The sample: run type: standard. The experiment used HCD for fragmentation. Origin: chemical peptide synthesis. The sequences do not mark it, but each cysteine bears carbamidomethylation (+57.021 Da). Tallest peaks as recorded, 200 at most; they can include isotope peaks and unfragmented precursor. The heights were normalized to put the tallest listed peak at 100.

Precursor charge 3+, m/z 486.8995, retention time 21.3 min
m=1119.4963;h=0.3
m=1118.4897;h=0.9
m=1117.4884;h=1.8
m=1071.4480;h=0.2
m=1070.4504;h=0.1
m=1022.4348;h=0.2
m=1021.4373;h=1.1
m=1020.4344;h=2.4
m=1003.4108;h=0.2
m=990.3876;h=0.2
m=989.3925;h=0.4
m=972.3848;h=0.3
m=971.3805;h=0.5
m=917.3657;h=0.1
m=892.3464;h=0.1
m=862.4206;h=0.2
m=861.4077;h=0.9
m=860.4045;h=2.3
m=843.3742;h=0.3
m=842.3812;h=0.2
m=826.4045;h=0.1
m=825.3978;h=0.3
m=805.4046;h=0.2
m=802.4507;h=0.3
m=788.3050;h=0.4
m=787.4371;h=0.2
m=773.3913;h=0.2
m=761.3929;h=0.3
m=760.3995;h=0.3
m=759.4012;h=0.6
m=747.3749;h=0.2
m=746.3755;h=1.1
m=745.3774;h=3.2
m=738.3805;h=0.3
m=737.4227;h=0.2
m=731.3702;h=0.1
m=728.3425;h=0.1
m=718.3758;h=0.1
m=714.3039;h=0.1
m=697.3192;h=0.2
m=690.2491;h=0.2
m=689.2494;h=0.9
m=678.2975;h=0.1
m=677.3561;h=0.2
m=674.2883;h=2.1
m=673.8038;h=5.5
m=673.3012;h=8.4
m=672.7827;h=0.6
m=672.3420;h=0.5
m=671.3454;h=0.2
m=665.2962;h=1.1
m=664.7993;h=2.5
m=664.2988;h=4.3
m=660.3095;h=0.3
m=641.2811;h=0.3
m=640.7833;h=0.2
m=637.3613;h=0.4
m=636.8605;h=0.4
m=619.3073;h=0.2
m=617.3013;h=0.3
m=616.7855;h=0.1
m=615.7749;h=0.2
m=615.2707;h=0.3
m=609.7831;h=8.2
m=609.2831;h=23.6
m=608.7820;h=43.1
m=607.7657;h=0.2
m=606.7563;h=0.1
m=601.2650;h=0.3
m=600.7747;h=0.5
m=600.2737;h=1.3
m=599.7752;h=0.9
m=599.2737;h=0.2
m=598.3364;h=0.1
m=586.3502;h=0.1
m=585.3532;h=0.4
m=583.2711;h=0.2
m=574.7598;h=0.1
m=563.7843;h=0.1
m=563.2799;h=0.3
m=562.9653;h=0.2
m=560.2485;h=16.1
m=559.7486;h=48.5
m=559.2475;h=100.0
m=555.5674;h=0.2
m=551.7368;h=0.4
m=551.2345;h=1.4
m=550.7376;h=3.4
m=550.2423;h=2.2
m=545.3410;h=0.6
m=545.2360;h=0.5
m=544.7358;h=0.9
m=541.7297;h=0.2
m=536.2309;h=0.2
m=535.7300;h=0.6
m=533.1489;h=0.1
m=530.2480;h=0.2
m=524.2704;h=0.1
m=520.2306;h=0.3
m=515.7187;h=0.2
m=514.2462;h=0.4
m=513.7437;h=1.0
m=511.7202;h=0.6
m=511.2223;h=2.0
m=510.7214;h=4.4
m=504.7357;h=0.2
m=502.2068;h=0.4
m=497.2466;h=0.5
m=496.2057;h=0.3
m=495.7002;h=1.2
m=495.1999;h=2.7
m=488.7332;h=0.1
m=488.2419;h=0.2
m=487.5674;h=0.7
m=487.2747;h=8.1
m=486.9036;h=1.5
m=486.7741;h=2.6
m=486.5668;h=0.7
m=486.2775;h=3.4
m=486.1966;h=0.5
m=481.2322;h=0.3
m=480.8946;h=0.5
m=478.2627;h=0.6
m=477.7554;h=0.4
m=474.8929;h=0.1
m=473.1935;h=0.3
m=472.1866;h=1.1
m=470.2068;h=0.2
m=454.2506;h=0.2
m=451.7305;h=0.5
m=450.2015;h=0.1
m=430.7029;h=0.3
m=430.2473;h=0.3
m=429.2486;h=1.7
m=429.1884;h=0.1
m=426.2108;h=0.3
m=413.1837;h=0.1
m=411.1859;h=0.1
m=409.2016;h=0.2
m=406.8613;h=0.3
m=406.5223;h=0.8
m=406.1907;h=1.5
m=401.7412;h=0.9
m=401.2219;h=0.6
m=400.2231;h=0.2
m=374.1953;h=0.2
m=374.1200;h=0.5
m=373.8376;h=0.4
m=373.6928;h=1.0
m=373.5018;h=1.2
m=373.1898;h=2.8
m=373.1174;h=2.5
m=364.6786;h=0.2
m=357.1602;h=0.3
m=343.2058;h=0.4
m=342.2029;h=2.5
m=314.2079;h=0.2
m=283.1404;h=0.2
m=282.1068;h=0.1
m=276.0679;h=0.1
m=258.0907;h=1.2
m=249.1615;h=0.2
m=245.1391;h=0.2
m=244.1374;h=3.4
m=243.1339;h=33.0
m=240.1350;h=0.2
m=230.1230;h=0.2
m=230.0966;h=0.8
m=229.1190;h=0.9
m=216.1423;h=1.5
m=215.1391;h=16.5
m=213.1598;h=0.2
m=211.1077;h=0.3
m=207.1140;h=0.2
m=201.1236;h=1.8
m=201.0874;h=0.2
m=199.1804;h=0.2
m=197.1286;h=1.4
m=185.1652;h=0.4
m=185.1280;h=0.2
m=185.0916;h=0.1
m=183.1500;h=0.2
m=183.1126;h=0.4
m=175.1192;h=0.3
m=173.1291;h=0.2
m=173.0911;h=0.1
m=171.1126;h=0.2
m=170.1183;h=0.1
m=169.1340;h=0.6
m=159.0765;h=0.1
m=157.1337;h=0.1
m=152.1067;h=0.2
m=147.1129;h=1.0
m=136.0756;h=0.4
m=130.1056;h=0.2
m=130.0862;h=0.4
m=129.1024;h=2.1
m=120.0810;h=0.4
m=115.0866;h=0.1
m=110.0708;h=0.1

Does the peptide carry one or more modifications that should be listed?
No.

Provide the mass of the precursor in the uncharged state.
1457.677 Da [(m/z − 1.00728) × 3].

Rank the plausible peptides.
* LEVPCDCRPGQK (99%)

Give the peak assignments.
559.2475: y9++, 559.7486: y9++ M+1, 608.7820: y10++, 243.1339: b2, 609.2831: y10++ M+1, 215.1391: a2, 560.2485: y9++ M+2, 673.3012: y11++, 609.7831: y10++ M+2, 673.8038: y11++ M+1, 510.7214: y8++, 664.2988: y11-H2O++, 244.1374: b2 M+1, 550.7376: y9-NH3++, 745.3774: y6, 373.1898: y6++, 373.1174: internal PCD, 664.7993: y11-H2O++ M+1, 342.2029: b3, 1020.4344: y8, 860.4045: y7, 550.2423: y9-H2O++, 129.1024: y1-H2O, 511.2223: y8++ M+1, 1117.4884: y9, 201.1236: internal EV-CO, 429.2486: y4, 406.1907: y10+++, 216.1423: a2 M+1, 197.1286: internal VP, 551.2345: y9-NH3++ M+1, 600.2737: y10-NH3++, 258.0907: internal PC, 472.1866: internal VPCD, 746.3755: y6 M+1, 665.2962: y11-H2O++ M+2, 1021.4373: y8 M+1, 373.6928: y6++ M+1, 147.1129: y1, 599.7752: y10-H2O++, 229.1190: internal EV, 1118.4897: y9 M+1, 689.2494: internal PCDCR, 861.4077: y7 M+1, 406.5223: y10+++ M+1, 230.0966: internal PC-CO, 511.7202: y8++ M+2, 169.1340: internal VP-CO, 600.7747: y10-NH3++ M+1, 480.8946: precursor-H2O+++, 343.2058: b3 M+1, 502.2068: y8-NH3++, 551.7368: y9-NH3++ M+2, 130.0862: y1-NH3, 1119.4963: y9 M+2, 430.7029: y7++, 357.1602: internal VPC, 843.3742: y7-NH3, 211.1077: internal EV-H2O, 481.2322: precursor-H2O+++ M+1, 473.1935: internal VPCD M+1, 747.3749: y6 M+2, 690.2491: internal PCDCR M+1, 374.1953: y6++ M+2, 245.1391: b2 M+2, 1022.4348: y8 M+2, 130.1056: y1-H2O M+1, 283.1404: internal PGQ, 1003.4108: y8-NH3, 230.1230: internal EV M+1, 314.2079: a3, 364.6786: y6-NH3++, 533.1489: internal PCDC